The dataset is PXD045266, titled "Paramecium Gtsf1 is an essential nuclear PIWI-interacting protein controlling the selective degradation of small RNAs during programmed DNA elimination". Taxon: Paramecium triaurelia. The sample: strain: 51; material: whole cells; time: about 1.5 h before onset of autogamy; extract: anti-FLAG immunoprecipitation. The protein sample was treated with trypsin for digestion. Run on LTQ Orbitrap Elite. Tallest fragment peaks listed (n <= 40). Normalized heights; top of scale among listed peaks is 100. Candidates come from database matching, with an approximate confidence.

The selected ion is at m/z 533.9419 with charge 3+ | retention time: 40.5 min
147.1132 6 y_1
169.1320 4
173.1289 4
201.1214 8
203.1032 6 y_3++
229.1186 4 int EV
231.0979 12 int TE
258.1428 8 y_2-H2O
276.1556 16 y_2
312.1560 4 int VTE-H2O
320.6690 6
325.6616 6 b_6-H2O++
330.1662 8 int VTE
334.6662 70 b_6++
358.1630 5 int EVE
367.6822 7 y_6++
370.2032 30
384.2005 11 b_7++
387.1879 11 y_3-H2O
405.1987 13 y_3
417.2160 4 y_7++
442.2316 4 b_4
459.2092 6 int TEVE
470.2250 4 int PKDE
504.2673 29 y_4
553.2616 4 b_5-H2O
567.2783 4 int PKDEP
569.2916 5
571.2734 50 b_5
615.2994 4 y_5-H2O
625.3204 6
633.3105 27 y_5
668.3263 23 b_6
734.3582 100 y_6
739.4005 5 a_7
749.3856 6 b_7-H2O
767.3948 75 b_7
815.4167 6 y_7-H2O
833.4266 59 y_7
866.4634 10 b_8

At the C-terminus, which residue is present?
Lysine [K].

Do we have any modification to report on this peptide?
The answer is no.

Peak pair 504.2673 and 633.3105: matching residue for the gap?
Here the gap is 129.0432, a match for glutamate (E) with its residue mass of 129.0426.

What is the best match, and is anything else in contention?
TPKDEPVVTEVEEK (0.99)